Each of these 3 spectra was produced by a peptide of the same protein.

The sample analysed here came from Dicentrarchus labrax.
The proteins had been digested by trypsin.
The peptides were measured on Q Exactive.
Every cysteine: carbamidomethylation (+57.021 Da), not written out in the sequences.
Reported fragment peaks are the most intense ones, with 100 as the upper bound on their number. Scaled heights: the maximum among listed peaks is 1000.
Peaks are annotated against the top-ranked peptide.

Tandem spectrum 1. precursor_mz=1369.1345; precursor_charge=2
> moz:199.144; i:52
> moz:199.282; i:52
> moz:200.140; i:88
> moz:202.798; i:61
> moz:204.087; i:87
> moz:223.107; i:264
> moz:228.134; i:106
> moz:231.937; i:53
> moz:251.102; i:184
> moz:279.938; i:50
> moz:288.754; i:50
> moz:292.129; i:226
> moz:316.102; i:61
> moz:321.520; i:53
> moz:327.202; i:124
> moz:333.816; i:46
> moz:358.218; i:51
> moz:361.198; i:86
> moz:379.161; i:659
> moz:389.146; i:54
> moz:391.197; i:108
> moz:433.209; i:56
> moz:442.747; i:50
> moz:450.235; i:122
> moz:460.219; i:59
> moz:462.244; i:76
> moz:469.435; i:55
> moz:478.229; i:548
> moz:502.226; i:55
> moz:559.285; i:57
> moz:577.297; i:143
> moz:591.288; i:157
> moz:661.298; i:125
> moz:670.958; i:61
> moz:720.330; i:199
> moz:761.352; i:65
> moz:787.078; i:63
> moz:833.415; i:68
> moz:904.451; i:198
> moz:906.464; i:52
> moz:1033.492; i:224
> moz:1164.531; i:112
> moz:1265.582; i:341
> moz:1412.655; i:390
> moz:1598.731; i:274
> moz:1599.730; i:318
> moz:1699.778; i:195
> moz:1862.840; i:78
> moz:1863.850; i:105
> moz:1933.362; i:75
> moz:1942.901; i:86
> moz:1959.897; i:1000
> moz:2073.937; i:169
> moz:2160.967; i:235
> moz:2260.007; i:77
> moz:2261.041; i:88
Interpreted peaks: y2+ 361.198 | y3+ 462.244 | y4+ 591.288 | y5+ 720.330 | y6+ 833.415 | y7+ 904.451 | y8+ 1033.492 | y9+ 1164.531 | y10+ 1265.582 | y11+ 1412.655 | y12+ 1598.731 | y13+ 1699.778 | y14+ 1862.840 | y15+ 1959.897 | y16+ 2073.937 | y17+ 2160.967 | b2+ 251.102 | b3+ 379.161 | b4+ 478.229 | b5+ 577.297 | b4-H2O+ 460.219 | b5-H2O+ 559.285 | b7-NH3+ 761.352 | a2+ 223.107 | a4+ 450.235 | VV internal 199.144 | QV-CO internal 200.140 | QV internal 228.134 | YQ internal 292.129 | QVV internal 327.202 | YQV internal 391.197 | y12+ M+1 1599.730 | y14+ M+1 1863.850
Possible identities:
#1 SYQVVSNPYTWFTMEALEETWR, near certain

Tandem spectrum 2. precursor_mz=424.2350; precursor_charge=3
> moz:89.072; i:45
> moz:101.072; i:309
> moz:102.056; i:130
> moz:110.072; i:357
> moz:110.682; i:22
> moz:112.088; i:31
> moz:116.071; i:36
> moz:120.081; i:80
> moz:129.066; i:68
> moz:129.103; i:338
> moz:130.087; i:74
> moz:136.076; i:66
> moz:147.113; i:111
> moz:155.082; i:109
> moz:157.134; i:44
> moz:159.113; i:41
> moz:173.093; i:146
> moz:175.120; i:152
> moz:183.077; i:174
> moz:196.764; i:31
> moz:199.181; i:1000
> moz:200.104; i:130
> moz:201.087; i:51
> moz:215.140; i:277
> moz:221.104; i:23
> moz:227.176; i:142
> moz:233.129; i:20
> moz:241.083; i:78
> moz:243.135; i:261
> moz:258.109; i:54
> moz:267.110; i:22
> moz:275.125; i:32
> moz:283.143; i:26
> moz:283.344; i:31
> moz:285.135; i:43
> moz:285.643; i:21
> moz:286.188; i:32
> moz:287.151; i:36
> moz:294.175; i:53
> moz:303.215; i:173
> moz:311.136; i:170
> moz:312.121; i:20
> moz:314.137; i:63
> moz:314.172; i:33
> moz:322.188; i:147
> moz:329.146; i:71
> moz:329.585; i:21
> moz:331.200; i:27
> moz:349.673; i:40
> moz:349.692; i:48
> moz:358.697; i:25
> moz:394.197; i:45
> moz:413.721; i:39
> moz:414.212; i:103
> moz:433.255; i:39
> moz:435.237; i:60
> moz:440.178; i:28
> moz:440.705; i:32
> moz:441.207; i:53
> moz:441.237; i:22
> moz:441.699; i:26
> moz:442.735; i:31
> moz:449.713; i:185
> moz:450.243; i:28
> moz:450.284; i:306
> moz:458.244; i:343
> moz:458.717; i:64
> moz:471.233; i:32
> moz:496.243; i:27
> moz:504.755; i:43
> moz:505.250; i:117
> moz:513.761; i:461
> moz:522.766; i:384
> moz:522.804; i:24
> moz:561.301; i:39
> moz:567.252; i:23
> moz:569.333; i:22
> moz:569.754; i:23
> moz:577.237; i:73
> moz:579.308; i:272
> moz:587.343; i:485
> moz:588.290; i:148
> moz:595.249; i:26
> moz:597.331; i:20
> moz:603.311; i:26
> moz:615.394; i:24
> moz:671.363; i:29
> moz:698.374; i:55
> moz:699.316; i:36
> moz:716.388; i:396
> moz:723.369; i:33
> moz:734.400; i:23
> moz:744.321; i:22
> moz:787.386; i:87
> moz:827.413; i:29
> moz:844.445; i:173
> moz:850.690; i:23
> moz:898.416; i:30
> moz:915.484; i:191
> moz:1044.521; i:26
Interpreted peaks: y1+ 147.113 | y2+ 303.215 | y3+ 450.284 | y4+ 587.343 | y4++ 294.175 | y5+ 716.388 | y5++ 358.697 | y6+ 844.445 | y7+ 915.484 | y7++ 458.244 | y8+ 1044.521 | y8++ 522.766 | y9++ 579.308 | b2+ 227.176 | y1-H2O+ 129.103 | y1-NH3+ 130.087 | y2-NH3+ 286.188 | y3-NH3+ 433.255 | y4-H2O+ 569.333 | y5-H2O+ 698.374 | y5-H2O++ 349.692 | y6-NH3+ 827.413 | y6-H2O++ 413.721 | y6-NH3++ 414.212 | y8-H2O++ 513.761 | a2+ 199.181 | EA-CO internal 173.093 | EA-H2O internal 183.077 | AQ internal 200.104 | EA internal 201.087 | LE-CO internal 215.140 | LE internal 243.135 | QE internal 258.109 | EH internal 267.110 | HF internal 285.135 | EAQ-H2O internal 311.136 | LEA internal 314.172 | EAQ internal 329.146 | HFR internal 441.237 | imm(Q) 101.072 | imm(E) 102.056 | imm(H) 110.072 | imm(R-NH3) 112.088 | imm(F) 120.081
Possible identities:
#1 LLEAQEHFRK, near certain

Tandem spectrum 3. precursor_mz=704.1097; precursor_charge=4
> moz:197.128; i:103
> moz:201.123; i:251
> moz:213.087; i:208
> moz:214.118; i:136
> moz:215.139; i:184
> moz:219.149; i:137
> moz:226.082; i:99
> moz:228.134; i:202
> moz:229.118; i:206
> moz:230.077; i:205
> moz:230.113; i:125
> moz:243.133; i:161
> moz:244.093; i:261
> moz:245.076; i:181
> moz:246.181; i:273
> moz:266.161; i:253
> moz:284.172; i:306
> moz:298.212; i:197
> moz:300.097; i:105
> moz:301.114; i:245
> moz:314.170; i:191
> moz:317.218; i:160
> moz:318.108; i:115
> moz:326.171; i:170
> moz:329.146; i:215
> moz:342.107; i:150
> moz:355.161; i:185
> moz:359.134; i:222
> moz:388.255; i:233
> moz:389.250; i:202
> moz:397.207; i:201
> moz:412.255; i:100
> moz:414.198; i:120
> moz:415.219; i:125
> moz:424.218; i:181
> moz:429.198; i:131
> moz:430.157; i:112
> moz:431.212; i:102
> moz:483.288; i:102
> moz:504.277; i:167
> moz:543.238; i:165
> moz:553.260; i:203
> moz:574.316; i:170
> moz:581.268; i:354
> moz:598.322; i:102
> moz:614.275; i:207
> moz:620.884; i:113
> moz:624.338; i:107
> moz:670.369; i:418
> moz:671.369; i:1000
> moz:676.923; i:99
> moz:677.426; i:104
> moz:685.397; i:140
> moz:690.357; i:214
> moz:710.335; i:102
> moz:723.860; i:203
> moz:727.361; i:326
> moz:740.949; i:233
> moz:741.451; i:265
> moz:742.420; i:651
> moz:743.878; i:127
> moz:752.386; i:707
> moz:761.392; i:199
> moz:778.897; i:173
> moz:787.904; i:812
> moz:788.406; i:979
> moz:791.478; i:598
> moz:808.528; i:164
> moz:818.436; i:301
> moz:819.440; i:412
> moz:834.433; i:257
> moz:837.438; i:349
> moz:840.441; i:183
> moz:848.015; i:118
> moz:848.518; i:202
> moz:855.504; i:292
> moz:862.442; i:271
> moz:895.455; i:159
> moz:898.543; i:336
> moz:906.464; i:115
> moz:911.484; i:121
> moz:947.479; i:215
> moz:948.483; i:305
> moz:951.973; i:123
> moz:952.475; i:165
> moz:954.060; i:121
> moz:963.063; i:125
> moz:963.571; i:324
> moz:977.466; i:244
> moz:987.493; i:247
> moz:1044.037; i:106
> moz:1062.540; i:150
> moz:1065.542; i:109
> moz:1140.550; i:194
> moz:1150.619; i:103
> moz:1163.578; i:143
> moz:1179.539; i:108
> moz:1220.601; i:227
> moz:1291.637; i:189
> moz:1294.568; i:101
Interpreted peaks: y2+ 284.172 | y6+ 834.433 | y8+ 1062.540 | y13++ 752.386 | y14++ 787.904 | y15++ 837.438 | y17++ 951.973 | y18++ 987.493 | y19++ 1044.037 | b3+ 298.212 | b4+ 412.255 | b5+ 483.288 | b6+ 598.322 | b7+ 727.361 | b8+ 840.441 | b9+ 911.484 | b11+ 1140.550 | y2-H2O+ 266.161 | y13-NH3++ 743.878 | y14-H2O++ 778.897 | b7-NH3+ 710.335 | VAG internal 228.134 | NAD internal 301.114 | ELA internal 314.170 | NDV internal 329.146 | INAD internal 414.198 | ADEL internal 429.198 | NADE internal 430.157 | y14++ M+1 788.406 | y17++ M+1 952.475
Possible identities:
#1 ALINADELANDVAGAEALLDRHQEHK, near certain

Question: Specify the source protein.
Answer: Spectrin alpha chain, non-erythrocytic 1 (sptan1, A0A8C4ER16).